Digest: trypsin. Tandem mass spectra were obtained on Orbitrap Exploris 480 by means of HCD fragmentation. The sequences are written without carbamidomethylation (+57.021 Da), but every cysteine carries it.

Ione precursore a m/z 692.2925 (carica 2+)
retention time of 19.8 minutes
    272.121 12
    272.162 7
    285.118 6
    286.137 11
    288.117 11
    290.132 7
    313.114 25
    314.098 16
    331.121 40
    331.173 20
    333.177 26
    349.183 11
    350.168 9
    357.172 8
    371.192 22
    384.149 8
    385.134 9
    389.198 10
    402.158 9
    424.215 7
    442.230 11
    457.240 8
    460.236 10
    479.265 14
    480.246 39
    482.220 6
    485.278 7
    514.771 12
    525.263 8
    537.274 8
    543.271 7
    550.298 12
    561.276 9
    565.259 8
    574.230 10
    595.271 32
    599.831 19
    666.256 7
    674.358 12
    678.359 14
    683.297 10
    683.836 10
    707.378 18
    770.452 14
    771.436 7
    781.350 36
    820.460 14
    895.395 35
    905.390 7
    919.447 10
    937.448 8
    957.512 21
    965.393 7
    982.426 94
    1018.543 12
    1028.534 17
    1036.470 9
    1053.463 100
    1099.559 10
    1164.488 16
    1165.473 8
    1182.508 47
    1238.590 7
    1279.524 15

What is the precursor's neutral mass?
Evaluating 2 × (m/z − 1.00728) gives 1382.570 Da.

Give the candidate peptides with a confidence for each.
NSEASNWDFGEK [0.99]

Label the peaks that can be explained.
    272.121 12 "unassigned"
    272.162 7 "unassigned"
    285.118 6 "unassigned"
    286.137 11 "unassigned"
    288.117 11 "internal SEA"
    290.132 7 "unassigned"
    313.114 25 "b(3)-H2O"
    314.098 16 "b(3)-NH3"
    331.121 40 "b(3)"
    331.173 20 "unassigned"
    333.177 26 "y(3)"
    349.183 11 "unassigned"
    350.168 9 "unassigned"
    357.172 8 "unassigned"
    371.192 22 "unassigned"
    384.149 8 "b(4)-H2O"
    385.134 9 "b(4)-NH3"
    389.198 10 "unassigned"
    402.158 9 "b(4)"
    424.215 7 "unassigned"
    442.230 11 "unassigned"
    457.240 8 "unassigned"
    460.236 10 "unassigned"
    479.265 14 "unassigned"
    480.246 39 "y(4)"
    482.220 6 "unassigned"
    485.278 7 "unassigned"
    514.771 12 "unassigned"
    525.263 8 "unassigned"
    537.274 8 "unassigned"
    543.271 7 "unassigned"
    550.298 12 "unassigned"
    561.276 9 "unassigned"
    565.259 8 "unassigned"
    574.230 10 "unassigned"
    595.271 32 "y(5)"
    599.831 19 "unassigned"
    666.256 7 "unassigned"
    674.358 12 "unassigned"
    678.359 14 "unassigned"
    683.297 10 "unassigned"
    683.836 10 "unassigned"
    707.378 18 "unassigned"
    770.452 14 "unassigned"
    771.436 7 "unassigned"
    781.350 36 "y(6)"
    820.460 14 "unassigned"
    895.395 35 "y(7)"
    905.390 7 "unassigned"
    919.447 10 "unassigned"
    937.448 8 "unassigned"
    957.512 21 "unassigned"
    965.393 7 "y(8)-NH3"
    982.426 94 "y(8)"
    1018.543 12 "unassigned"
    1028.534 17 "unassigned"
    1036.470 9 "unassigned"
    1053.463 100 "y(9)"
    1099.559 10 "unassigned"
    1164.488 16 "y(10)-H2O"
    1165.473 8 "y(10)-NH3"
    1182.508 47 "y(10)"
    1238.590 7 "unassigned"
    1279.524 15 "unassigned"

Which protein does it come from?
DUF262 domain-containing protein (MXAN_0599, Q1DEQ6), residues 500 to 511.

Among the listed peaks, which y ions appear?
y3, y4, y5, y6, y7, y8, y9 and y10.